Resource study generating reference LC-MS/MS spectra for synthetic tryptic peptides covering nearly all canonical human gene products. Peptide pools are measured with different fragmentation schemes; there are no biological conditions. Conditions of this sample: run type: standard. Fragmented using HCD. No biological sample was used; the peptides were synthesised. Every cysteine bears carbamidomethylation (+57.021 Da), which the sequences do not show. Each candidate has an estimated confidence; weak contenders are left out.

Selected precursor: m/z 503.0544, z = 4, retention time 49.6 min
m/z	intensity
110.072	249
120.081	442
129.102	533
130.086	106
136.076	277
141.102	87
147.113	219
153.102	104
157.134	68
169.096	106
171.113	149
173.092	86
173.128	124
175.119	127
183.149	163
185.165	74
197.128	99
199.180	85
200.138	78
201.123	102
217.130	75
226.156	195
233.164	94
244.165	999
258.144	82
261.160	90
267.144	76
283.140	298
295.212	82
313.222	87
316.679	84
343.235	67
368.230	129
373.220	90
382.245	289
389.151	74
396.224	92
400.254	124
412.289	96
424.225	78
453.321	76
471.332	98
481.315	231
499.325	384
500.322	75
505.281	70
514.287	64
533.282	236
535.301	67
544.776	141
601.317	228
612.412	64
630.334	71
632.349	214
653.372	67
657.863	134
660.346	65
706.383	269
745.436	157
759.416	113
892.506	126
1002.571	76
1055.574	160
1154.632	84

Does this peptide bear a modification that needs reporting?
No.

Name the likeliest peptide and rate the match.
KALVSLPANIHVLFYVPK
P(correct): 99%

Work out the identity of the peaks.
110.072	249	imm(H)
120.081	442	imm(F)
129.102	533	y1-H2O+
130.086	106	y1-NH3+
136.076	277	imm(Y)
141.102	87	?
147.113	219	y1+
153.102	104	?
157.134	68	?
169.096	106	?
171.113	149	?
173.092	86	?
173.128	124	?
175.119	127	?
183.149	163	?
185.165	74	?
197.128	99	?
199.180	85	?
200.138	78	b2+
201.123	102	?
217.130	75	?
226.156	195	y2-H2O+
233.164	94	?
244.165	999	y2+
258.144	82	?
261.160	90	?
267.144	76	?
283.140	298	internal-PAN
295.212	82	b3-H2O+
313.222	87	b3+
316.679	84	?
343.235	67	y3+
368.230	129	?
373.220	90	?
382.245	289	b8-NH3++
389.151	74	?
396.224	92	internal-LPAN
400.254	124	?
412.289	96	b4+
424.225	78	internal-LFY
453.321	76	?
471.332	98	a5+
481.315	231	b5-H2O+
499.325	384	b5+
500.322	75	?
505.281	70	?
514.287	64	?
533.282	236	internal-PANIH
535.301	67	?
544.776	141	?
601.317	228	?
612.412	64	b6+
630.334	71	?
632.349	214	internal-PANIHV
653.372	67	y5+
657.863	134	?
660.346	65	?
706.383	269	?
745.436	157	?
759.416	113	?
892.506	126	?
1002.571	76	y8+
1055.574	160	?
1154.632	84	?